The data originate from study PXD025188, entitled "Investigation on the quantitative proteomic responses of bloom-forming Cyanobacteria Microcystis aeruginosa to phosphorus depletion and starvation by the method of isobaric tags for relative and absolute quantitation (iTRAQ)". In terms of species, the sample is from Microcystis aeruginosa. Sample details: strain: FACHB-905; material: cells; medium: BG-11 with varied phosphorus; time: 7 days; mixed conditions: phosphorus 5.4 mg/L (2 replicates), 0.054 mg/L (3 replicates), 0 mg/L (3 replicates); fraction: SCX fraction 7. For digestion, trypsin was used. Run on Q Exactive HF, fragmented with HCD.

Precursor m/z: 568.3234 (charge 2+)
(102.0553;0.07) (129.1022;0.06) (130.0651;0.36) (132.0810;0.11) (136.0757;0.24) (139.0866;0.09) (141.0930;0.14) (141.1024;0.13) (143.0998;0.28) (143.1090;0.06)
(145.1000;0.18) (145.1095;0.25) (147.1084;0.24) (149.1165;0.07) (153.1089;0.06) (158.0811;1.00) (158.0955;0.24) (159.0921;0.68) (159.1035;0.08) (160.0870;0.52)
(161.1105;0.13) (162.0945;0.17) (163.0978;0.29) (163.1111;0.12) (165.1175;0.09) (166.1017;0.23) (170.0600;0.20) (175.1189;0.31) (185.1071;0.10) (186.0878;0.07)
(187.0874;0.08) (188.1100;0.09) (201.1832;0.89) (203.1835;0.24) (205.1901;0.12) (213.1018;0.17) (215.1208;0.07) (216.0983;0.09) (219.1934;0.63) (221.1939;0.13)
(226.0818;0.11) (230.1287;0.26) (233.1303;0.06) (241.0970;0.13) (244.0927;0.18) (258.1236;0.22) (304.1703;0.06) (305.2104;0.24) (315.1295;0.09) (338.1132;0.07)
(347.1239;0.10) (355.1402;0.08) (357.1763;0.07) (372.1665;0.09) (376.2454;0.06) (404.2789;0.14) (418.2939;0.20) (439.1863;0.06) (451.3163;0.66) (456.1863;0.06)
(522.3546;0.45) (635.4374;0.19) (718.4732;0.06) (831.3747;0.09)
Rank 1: WANELAK(itraq8), 0.98
Modifications: an iTRAQ 8-plex tag on K7
Calculated monoisotopic mass: 1134.6340 Da
From protein: RNA-binding protein (MAE_02510, B0JM56)
Observed mass: 1134.632 Da
Residues the ladder does not order: W1-A2
Identified fragments: 451.3163 (y1), 522.3546 (y2), 635.4374 (y3), 258.1236 (b2), 372.1665 (b3), 355.1402 (b3-NH3), 230.1287 (a2), 315.1295 (internal ANE), 357.1763 (internal NEL), 102.0553 (imm(E)), 159.0921 (imm(W)), 305.2104 (intact tag)